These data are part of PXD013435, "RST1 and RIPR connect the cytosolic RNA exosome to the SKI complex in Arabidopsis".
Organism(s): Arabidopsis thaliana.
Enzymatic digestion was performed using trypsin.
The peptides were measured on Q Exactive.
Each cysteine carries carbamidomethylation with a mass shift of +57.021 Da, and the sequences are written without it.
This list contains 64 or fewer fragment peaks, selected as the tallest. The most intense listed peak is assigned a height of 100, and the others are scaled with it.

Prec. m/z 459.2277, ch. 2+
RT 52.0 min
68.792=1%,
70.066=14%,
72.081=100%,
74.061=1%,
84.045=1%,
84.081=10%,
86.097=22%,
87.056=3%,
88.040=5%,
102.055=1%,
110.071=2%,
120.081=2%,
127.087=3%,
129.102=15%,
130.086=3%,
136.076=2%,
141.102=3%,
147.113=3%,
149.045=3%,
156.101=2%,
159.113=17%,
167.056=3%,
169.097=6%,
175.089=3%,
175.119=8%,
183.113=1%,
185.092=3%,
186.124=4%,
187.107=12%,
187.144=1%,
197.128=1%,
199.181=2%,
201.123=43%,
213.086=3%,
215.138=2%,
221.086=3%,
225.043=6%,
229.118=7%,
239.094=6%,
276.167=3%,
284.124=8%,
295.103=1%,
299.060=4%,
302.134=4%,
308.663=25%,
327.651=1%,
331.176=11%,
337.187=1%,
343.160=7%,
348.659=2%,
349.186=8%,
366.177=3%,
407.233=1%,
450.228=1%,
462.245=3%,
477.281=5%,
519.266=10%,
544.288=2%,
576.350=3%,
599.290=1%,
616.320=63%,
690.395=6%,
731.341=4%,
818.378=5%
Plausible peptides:
1. VSDPGWTR: 0.99
Chemical formula: C40H60N12O13 | Monoisotopic mass: 916.4403 Da | Share of listed intensity explained: 59% | Bonds covered: 7 of 7 | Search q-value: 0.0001 | Precursor neutral mass: 916.441 Da
Annotation: 70.066 immonium P | 72.081 immonium V | 74.061 immonium T | 88.040 immonium D | 159.113 a2 | 169.097 b2-H2O | 175.119 y1 | 185.092 internal DP-CO | 187.107 b2 | 213.086 internal DP | 276.167 y2 | 284.124 b3-H2O | 302.134 b3 | 308.663 y5(2+) | 366.177 y6(2+) | 462.245 y3 | 519.266 y4 | 599.290 y5-NH3 | 616.320 y5 | 731.341 y6 | 818.378 y7